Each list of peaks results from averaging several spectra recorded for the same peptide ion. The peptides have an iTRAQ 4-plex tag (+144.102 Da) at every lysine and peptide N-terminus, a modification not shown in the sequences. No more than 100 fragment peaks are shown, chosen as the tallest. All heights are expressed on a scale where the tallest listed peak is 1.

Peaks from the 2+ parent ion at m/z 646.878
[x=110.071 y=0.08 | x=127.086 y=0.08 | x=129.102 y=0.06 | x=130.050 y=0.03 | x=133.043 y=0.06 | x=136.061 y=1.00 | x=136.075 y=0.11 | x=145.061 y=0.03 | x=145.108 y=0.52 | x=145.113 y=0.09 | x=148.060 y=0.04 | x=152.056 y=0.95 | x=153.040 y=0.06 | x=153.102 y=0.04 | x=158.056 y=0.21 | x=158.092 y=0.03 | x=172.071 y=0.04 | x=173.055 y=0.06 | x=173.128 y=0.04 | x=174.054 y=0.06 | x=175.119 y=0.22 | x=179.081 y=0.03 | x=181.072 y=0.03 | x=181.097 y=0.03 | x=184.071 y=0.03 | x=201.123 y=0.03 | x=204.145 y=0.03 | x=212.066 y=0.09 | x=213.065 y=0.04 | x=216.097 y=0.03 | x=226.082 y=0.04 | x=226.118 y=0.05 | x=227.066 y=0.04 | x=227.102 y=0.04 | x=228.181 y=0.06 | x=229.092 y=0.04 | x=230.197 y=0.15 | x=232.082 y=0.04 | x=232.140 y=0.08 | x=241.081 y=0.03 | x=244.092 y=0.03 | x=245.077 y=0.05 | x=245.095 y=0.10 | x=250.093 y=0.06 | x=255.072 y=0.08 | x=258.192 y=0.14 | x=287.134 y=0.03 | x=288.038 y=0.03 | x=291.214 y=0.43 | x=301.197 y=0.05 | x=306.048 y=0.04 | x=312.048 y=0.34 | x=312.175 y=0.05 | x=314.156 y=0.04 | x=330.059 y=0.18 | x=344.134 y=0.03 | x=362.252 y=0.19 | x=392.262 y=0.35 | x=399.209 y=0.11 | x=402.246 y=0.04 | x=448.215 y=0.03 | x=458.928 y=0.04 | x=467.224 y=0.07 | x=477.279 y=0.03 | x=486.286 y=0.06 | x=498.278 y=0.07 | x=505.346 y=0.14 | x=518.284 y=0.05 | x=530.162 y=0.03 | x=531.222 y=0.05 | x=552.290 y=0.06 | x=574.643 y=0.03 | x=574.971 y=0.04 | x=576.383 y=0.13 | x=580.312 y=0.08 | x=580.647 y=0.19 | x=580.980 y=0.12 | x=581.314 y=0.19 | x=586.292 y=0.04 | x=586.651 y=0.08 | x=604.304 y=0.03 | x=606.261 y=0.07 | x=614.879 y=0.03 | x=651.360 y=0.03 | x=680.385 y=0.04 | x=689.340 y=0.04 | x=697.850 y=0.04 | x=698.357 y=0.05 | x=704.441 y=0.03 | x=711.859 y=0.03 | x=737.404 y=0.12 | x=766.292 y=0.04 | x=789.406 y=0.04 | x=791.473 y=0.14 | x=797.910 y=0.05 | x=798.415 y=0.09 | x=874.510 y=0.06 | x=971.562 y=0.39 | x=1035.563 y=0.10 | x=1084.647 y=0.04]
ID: IPM(ox)SQAITK - 99%
Modified residues: oxidation on M3 | Molecular formula: C51[13C]6H101N13[15N]2O16S | Residues whose order the peaks leave open: P2-M3
Matched peaks: 145.108 cleaved tag, 230.197 a1, 258.192 b1, 291.214 y1, 392.262 y2, 486.286 y8-64^2, 505.346 y3, 518.284 y8^2, 576.383 y4, 614.879 prec-64^2, 704.441 y5, 791.473 y6, 874.510 y7-64, 971.562 y8-64, 1035.563 y8

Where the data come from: Organism: Plasmodium falciparum. Fragmentation type: HCD.